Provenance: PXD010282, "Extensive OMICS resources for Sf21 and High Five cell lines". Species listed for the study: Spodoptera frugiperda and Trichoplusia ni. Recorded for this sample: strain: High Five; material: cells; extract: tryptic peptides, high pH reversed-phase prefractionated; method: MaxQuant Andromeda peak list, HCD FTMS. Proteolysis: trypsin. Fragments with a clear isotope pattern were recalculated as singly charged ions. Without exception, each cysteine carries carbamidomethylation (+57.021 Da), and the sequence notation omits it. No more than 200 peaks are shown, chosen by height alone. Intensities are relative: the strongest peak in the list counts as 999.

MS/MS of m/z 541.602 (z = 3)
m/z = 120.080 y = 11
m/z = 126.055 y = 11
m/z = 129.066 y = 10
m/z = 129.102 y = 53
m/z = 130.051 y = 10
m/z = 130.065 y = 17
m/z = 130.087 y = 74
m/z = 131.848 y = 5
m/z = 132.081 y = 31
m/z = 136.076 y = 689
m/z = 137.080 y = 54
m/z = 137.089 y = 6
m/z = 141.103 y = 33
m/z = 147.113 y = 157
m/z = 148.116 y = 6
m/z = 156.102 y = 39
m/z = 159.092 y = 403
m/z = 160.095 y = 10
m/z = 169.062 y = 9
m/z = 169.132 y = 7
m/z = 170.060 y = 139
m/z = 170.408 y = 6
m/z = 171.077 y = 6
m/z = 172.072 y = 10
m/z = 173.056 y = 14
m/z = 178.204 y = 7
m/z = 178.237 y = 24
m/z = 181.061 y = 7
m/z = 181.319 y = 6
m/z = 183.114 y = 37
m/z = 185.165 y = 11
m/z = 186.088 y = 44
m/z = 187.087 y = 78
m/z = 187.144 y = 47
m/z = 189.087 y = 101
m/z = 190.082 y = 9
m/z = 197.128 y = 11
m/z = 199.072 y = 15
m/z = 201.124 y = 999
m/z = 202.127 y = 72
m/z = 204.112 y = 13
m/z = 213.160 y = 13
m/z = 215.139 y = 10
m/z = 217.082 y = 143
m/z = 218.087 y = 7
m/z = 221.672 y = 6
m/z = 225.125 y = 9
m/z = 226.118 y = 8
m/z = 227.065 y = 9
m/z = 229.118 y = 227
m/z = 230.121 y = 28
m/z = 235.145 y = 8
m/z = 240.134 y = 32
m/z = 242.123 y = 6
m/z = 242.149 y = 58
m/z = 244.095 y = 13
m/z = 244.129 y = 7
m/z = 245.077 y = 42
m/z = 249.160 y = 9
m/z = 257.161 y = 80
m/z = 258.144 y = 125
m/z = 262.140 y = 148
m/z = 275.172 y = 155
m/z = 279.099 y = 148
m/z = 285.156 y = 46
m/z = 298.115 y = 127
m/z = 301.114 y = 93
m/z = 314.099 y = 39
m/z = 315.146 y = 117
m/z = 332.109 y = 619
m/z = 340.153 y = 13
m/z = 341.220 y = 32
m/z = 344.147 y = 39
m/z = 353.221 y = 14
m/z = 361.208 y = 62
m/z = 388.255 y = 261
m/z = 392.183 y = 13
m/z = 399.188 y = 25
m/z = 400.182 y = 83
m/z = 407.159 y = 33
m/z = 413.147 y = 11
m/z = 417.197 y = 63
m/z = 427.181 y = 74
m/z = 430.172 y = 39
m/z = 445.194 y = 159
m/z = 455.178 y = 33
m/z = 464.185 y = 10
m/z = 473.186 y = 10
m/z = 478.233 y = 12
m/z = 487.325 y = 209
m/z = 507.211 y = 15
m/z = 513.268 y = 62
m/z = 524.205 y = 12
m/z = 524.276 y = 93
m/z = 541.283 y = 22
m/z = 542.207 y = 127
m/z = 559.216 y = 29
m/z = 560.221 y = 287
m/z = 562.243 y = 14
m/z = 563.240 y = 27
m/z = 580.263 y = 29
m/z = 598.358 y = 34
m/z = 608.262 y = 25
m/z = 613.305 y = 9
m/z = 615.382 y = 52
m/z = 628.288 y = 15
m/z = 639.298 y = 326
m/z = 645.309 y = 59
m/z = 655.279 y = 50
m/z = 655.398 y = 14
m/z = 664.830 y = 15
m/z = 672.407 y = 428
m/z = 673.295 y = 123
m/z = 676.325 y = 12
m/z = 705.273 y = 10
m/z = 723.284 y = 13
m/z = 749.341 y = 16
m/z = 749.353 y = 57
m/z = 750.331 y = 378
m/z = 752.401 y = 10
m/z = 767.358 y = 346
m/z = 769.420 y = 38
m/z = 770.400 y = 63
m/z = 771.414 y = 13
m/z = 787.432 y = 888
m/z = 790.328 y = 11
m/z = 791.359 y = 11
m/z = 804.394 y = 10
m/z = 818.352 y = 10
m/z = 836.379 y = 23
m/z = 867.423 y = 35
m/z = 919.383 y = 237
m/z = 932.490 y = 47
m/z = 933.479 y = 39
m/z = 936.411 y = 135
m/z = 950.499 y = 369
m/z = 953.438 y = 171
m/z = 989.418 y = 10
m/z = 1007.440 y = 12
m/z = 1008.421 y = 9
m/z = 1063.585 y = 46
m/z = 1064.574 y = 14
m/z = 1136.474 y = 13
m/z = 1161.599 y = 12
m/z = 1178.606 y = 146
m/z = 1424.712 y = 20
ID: DISEDLYDGQVLQK, 0.99
Modified residues: none
Formula: C70H111N17O27
Calculated monoisotopic mass: 1621.7835 Da
Intensity explained: 63%
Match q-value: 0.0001
Measured neutral mass: 1621.784 Da
Fragment annotation: 201.12: a(2)+; 787.43: y(7)+; 136.08: imm. Y; 332.11: int. SED; 672.41: y(6)+; 950.50: y(8)+; 560.22: b(5)+; 388.26: y(3)+; 229.12: b(2)+; 487.33: y(4)+; 445.19: b(4)+; 147.11: y(1)+; 275.17: y(2)+; 279.10: int. YD; 1178.61: y(10)+; 217.08: int. SE; 258.14: y(2)-NH3+; 189.09: int. SE-CO; 301.11: int. DGQ; 400.18: int. DGQV; 257.16: y(2)-H2O+; 130.09: y(1)-NH3+; 427.18: b(4)-H2O+; 202.13: a(2)+ iso1; 417.20: a(4)+; 770.40: y(7)-NH3+; 242.15: int. LQ; 137.08: imm. Y iso1; 129.10: y(1)-H2O+; 615.38: y(5)+; 932.49: y(8)-H2O+; 1063.59: y(9)+; 285.16: int. GQV; 186.09: int. GQ; 245.08: int. ED; 314.10: int. SED-H2O; 769.42: y(7)-H2O+; 598.36: y(5)-NH3+; 341.22: int. QVL; 230.12: b(2)+ iso1; 199.07: int. SE-H2O; 507.21: int. DLYD; 173.06: int. DG; 213.16: int. VL; 392.18: int. DLY; 1136.47: b(10)+; 185.17: int. VL-CO; 818.35: b(7)-H2O+; 1008.42: b(9)+; 227.07: int. ED-H2O; 218.09: int. SE iso1; 148.12: y(1)+ iso1